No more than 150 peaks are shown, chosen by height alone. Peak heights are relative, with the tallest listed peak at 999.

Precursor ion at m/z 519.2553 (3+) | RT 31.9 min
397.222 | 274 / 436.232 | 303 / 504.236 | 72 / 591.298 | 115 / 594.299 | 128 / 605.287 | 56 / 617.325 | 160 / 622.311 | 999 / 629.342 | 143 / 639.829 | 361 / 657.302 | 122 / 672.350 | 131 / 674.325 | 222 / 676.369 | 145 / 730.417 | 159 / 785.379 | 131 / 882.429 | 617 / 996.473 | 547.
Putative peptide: YNPK[Carbamidomethyl]NPYWFNR [90%]
Modified residues: carbamidomethylation on K4
Chemical formula: C74H98N20O18
Calculated mass: 1554.7368 Da
Mass error: +4.7 ppm
Intensity explained: 80%
Cleavages seen: 7 of 10
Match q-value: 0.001
Neutral mass: 1554.744 Da
Residues the ladder does not order: Y1-N2, F9-R11
Annotation:
m/z 397.222: NPK[Carbamidomethyl] internal
m/z 436.232: y3
m/z 591.298: y8²⁺
m/z 605.287: y4-NH3
m/z 622.311: y4
m/z 639.829: y9²⁺
m/z 657.302: b5-NH3
m/z 674.325: b5
m/z 785.379: y5
m/z 882.429: y6
m/z 996.473: y7

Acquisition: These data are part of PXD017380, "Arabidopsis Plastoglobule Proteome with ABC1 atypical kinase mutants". The specimen is from Arabidopsis thaliana. Experimental condition: strain: Col-0; time: 2.5 weeks growth; medium: soil, 16 hour photoperiod. The protease here was trypsin. Run on Q Exactive.